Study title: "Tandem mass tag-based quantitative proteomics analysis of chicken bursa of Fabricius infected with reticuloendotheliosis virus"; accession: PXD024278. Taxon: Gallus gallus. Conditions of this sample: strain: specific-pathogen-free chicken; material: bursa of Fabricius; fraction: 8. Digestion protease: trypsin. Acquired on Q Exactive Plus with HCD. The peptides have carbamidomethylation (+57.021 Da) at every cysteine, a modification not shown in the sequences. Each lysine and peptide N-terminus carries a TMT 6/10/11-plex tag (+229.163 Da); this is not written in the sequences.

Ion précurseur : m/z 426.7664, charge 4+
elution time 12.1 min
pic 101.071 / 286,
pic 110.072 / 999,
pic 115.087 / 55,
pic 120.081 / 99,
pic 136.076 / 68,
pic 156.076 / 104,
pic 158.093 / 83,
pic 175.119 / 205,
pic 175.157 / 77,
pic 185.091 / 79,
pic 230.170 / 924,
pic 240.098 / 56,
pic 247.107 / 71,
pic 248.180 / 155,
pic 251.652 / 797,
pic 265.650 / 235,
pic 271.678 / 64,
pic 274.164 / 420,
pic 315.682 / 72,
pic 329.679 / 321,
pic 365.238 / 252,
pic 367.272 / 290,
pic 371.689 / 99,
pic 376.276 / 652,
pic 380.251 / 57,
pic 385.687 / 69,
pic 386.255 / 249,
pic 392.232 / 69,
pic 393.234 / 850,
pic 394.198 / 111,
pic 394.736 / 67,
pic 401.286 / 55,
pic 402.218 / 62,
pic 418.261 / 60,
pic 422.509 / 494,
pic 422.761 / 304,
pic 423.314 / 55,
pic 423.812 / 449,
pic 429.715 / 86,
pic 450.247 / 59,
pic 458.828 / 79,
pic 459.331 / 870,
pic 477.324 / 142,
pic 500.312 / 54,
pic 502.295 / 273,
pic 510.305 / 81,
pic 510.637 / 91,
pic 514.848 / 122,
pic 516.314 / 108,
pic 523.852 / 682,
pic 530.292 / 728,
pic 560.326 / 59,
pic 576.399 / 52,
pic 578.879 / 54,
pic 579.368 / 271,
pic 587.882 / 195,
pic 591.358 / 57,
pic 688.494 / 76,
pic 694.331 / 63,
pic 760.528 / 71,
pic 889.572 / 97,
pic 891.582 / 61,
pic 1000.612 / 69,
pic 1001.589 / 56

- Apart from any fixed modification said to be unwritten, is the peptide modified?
  No modification to report.

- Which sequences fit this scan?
  YHQEALKK [99%]

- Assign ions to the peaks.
  y1+ = 376.276, y2++ = 367.272, y3++ = 423.812, y4++ = 459.331, y5++ = 523.852, y6++ = 587.882, b1+ = 393.234, b2+ = 530.292, b2++ = 265.650, b3++ = 329.679, b4++ = 394.198, b5++ = 429.715, y5-H2O++ = 514.848, y6-H2O++ = 578.879, y6-NH3++ = 579.368, b4-NH3++ = 385.687, a1+ = 365.238, a2+ = 502.295, p-NH3++++ = 422.509, Imm-Q = 101.071, Imm-H = 110.072, Imm-Y = 136.076, whole tag = 230.170, p-NH3++++ 13C = 422.761